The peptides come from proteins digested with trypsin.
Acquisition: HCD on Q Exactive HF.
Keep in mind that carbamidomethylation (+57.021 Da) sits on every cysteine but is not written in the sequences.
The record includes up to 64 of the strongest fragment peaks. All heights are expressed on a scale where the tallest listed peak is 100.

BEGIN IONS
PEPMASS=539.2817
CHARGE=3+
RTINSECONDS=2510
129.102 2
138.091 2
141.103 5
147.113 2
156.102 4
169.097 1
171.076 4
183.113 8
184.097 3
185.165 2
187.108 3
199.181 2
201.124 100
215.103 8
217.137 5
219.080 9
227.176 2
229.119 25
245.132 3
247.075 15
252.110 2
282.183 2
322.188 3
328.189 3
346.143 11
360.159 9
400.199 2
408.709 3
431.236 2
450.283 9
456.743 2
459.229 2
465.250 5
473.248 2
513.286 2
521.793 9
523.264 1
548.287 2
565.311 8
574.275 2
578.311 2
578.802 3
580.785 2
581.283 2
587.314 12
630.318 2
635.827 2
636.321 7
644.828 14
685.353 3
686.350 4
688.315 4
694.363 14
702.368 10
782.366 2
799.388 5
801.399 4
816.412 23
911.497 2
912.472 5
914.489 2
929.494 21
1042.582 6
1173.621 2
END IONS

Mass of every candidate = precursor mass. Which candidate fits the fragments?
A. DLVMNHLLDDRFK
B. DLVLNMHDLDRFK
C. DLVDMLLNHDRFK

(C)

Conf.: 99%
Peak annotations: 129.102 (y1-H2O); 147.113 (y1); 187.108 (internal VD-CO); 199.181 (internal LL-CO); 201.124 (a2); 215.103 (internal VD); 217.137 (internal ML-CO); 219.080 (internal DM-CO); 227.176 (internal LL); 229.119 (b2); 245.132 (internal ML); 247.075 (internal DM); 252.110 (internal NH); 328.189 (b3); 346.143 (internal VDM); 360.159 (internal DML); 400.199 (y6-NH3++); 408.709 (y6++); 450.283 (y3); 456.743 (y7-NH3++); 459.229 (internal LVDM); 465.250 (y7++); 521.793 (y8++); 548.287 (y4-NH3); 565.311 (y4); 578.311 (y9-H2O++); 578.802 (y9-NH3++); 587.314 (y9++); 635.827 (y10-H2O++); 636.321 (y10-NH3++); 644.828 (y10++); 694.363 (y11++); 702.368 (y5); 799.388 (y6-NH3); 816.412 (y6); 912.472 (y7-NH3); 929.494 (y7); 1042.582 (y8); 1173.621 (y9)